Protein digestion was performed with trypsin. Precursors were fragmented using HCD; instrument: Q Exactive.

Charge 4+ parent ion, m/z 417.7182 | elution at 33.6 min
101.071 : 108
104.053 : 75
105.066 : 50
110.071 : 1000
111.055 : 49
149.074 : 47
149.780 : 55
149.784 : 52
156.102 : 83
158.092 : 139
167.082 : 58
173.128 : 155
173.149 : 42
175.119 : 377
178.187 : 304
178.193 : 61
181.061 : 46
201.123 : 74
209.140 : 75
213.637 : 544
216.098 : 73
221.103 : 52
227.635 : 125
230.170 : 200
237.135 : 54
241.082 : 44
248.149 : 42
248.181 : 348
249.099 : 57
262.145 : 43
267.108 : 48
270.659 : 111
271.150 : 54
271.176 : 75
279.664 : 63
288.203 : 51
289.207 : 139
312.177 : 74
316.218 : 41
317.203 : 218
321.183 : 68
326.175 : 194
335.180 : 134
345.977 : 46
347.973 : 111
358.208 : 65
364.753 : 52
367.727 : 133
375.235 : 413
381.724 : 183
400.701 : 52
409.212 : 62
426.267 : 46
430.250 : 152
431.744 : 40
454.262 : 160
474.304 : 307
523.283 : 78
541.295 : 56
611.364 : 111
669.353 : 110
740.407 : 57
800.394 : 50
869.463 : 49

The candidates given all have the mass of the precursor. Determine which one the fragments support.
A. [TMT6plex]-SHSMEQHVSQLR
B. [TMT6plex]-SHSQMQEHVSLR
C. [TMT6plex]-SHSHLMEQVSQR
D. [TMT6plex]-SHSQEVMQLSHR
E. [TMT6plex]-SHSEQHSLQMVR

The answer is [TMT6plex]-SHSQMQEHVSLR, option B. Totals of matched b and y ions: 7 for A, 15 for B, 6 for C, 9 for D and 6 for E.

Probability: 99%
Interpreted peaks: 110.071 is immonium H | 375.235 is y3 | 175.119 is y1 | 474.304 is y4 | 317.203 is b1 | 230.170 is intact tag | 326.175 is b4-H2O 2+ | 454.262 is b2 | 173.128 is int SL-CO | 158.092 is y1-NH3 | 289.207 is a1 | 335.180 is b4 2+ | 227.635 is b2 2+ | 611.364 is y5 | 669.353 is b4 | 101.071 is immonium Q | 523.283 is b3-H2O | 209.140 is int HV-CO | 104.053 is immonium M | 271.176 is y2-NH3 | 201.123 is int SL | 216.098 is int SQ | 358.208 is y3-NH3 | 249.099 is int EH-H2O | 740.407 is y6 | 541.295 is b3 | 271.150 is b3 2+ | 237.135 is int HV | 400.701 is b5 2+ | 288.203 is y2 | 800.394 is b5 | 267.108 is int EH | 426.267 is a2 | 262.145 is b3-H2O 2+